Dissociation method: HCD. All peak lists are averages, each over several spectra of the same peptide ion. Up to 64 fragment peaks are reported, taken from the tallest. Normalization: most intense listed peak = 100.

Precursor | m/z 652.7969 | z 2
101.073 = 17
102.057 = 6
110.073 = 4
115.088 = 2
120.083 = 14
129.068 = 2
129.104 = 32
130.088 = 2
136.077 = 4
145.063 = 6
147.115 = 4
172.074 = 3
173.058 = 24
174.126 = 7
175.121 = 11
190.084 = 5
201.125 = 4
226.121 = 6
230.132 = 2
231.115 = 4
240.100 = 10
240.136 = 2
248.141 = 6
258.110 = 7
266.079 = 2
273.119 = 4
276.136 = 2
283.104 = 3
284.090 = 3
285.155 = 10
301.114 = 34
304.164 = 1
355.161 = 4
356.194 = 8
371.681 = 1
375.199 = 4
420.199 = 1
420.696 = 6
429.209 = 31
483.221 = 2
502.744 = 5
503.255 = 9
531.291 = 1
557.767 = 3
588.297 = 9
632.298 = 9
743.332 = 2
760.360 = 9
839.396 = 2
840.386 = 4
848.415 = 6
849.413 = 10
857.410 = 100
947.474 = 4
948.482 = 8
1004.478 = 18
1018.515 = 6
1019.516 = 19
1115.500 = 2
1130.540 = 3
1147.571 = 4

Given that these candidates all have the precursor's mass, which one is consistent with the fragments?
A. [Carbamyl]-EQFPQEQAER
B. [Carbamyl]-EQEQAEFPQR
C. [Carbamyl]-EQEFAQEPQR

A. Count the b and y ions that match: 12 for A, 5 for B and 5 for C.

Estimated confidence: 0.99
Assigned peaks: 101.073 immonium Q, 102.057 immonium E, 120.083 immonium F, 145.063 a1, 173.058 b1, 175.121 y1, 226.121 int(PQ), 240.100 int(QE-H2O), 248.141 int(QF-CO), 258.110 int(QE), 273.119 a2, 276.136 int(QF), 283.104 b2-H2O, 284.090 b2-NH3, 301.114 b2, 304.164 y2, 355.161 int(PQE), 371.681 y6-H2O++, 375.199 y3, 420.696 y7-NH3++, 429.209 y7++, 483.221 int(PQEQ), 502.744 y8++, 503.255 y4, 557.767 y9-H2O++, 632.298 y5, 743.332 y6-NH3, 760.360 y6, 839.396 y7-H2O, 840.386 y7-NH3, 857.410 y7, 1004.478 y8, 1115.500 y9-NH3